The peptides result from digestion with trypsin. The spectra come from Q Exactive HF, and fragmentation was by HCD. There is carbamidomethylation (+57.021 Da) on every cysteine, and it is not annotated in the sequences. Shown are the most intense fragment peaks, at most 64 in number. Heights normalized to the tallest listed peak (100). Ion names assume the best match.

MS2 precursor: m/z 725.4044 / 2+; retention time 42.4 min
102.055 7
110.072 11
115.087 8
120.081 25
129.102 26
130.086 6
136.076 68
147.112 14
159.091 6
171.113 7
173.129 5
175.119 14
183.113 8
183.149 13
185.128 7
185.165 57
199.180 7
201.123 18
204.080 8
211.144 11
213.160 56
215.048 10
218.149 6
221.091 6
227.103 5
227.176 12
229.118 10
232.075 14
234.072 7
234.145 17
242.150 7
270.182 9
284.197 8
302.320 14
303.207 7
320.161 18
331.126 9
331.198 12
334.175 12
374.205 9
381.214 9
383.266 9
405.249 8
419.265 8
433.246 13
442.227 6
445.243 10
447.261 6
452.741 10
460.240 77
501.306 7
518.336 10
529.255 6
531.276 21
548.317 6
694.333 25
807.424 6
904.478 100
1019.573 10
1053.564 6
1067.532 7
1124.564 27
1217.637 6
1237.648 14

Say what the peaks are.
immonium E: 102.055
y1-H2O: 129.102
y1-NH3: 130.086
immonium Y: 136.076
y1: 147.112
LG internal: 171.113
PI-CO internal: 183.149
a2: 185.165
LL-CO internal: 199.180
PI internal: 211.144
b2: 213.160
GY internal: 221.091
PE internal: 227.103
LL internal: 227.176
y2: 234.145
LLG internal: 284.197
LGY internal: 334.175
YPI internal: 374.205
b4: 383.266
y4-H2O: 442.227
PIYA internal: 445.243
LLGY internal: 447.261
y8^2: 452.741
y4: 460.240
y5: 531.276
y6: 694.333
y7: 807.424
y8: 904.478
y9: 1067.532
y10: 1124.564
y11: 1237.648

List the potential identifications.
VLLGYPIYAPESK (confidence 99%)

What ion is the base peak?
Assignment for m/z 904.478: y8, i.e. the last 8 residues (PIYAPESK), charge 1+.

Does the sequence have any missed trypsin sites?
No.

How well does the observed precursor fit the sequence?
With a calculated m/z of 725.4030, the error comes to +1.9 ppm.

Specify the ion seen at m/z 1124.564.
The signal at m/z 1124.564 corresponds to y10, namely the last 10 residues (GYPIYAPESK), charge 1+.